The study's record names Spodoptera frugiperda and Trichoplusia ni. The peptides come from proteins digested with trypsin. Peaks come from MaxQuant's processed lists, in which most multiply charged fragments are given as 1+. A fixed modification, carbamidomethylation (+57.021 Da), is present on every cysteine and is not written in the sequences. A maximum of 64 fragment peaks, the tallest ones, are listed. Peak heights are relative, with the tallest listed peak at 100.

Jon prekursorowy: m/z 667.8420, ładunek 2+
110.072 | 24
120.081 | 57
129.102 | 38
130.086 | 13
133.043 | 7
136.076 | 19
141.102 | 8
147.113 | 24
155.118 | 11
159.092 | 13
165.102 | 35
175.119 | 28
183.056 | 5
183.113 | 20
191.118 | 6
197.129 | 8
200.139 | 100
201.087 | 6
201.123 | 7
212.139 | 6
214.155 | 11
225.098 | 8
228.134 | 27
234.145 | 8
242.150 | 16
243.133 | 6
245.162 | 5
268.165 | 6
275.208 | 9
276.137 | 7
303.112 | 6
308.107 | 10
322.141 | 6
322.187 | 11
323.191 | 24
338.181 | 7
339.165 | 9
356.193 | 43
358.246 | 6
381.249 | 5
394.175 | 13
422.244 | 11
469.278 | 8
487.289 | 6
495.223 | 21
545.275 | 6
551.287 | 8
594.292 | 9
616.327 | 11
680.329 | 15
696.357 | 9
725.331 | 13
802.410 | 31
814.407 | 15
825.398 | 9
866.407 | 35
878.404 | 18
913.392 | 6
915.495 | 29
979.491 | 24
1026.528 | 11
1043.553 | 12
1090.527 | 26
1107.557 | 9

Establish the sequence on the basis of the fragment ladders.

Taking the precursor at m/z 667.8420 with its charge of 2+, we get a neutral mass of 1333.669 Da.

Series: y; read from: C-terminus; start: water plus a proton (19.018):
y1 147.113: +128.095 = K
y2 275.208: +128.095 = K
y3 422.244: +147.036 = M(+15.99)
y4 551.287: +129.043 = E
y5 680.329: +129.042 = E
y6 866.407: +186.078 = W
y7 979.491: +113.084 = L/I
y8 1107.557: +128.066 = Q
From: last y ion; to: whole peptide (MH+); difference: 227.12 = a gap consistent with A + R, or L/I + N, or Q + V

Starting from a proton (1.007), the b series reads from the N-terminus:
b2 228.134: +227.127 = a gap consistent with A + R, or L/I + N, or Q + V
b3 356.193: +128.059 = Q
b4 469.278: +113.085 = L/I

Sequence with mass gaps: {227.127}QLWEEM(ox)KK. I and L are not distinguished.

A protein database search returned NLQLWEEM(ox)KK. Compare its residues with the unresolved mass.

NL weighs 227.127, for the gap of 227.127.
Peptide mass: 1333.670 Da (calculated).

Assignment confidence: 0.99
Assigned peaks: 129.102: y1-H2O, 130.086: y1-NH3, 147.113: y1, 159.092: W immonium, 200.139: a2, 228.134: b2, 275.208: y2, 338.181: b3-H2O, 339.165: b3-NH3, 356.193: b3, 358.246: y3-CH4SO, 422.244: y3, 469.278: b4, 487.289: y4-CH4SO, 545.275: y8-H2O^2, 551.287: y4, 616.327: y5-CH4SO, 680.329: y5, 802.410: y6-CH4SO, 866.407: y6, 915.495: y7-CH4SO, 979.491: y7, 1043.553: y8-CH4SO, 1090.527: y8-NH3, 1107.557: y8